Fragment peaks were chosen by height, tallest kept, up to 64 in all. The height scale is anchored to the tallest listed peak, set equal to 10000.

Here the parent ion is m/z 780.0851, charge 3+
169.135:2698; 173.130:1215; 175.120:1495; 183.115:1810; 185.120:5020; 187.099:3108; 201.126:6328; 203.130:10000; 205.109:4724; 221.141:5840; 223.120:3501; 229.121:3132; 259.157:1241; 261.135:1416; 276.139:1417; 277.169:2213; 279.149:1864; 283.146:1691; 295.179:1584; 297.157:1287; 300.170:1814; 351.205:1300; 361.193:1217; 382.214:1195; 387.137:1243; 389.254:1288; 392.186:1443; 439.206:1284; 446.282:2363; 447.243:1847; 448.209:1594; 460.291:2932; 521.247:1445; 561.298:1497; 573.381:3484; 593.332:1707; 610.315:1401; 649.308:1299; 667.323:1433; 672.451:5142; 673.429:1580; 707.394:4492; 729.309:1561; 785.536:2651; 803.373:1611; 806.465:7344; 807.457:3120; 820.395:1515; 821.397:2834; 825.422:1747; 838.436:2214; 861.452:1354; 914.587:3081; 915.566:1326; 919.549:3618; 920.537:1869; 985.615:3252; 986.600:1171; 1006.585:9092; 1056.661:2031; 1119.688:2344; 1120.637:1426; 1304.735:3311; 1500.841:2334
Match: ISTGVFGYPC(cam)EAAAEIVLATLR
Probability correct: 90%
Modified residues: carbamidomethylation on C10; Bond coverage: 11 of 21; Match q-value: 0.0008; Protein's organism: Homo sapiens; Neutral mass: 2337.233 Da; Order taken from the database: I1-S2, T3-Y8, P9-A12, T20-L21
Assignments: 175.120 y1; 389.254 y3; 460.291 y4; 573.381 y5; 672.451 y6; 785.536 y7; 914.587 y8; 985.615 y9; 1056.661 y10; 201.126 b2; 825.422 b8; 183.115 b2-H2O; 173.130 a2; 361.193 int. GVFG; 387.137 int. PC(cam)E

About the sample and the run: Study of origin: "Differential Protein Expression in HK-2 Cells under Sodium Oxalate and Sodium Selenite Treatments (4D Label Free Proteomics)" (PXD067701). The sample derives from Homo sapiens. Sample details: strain: HK-2; material: cells. Digested with trypsin. The fragmentation method was HCD, and the measurements were made on Q Exactive.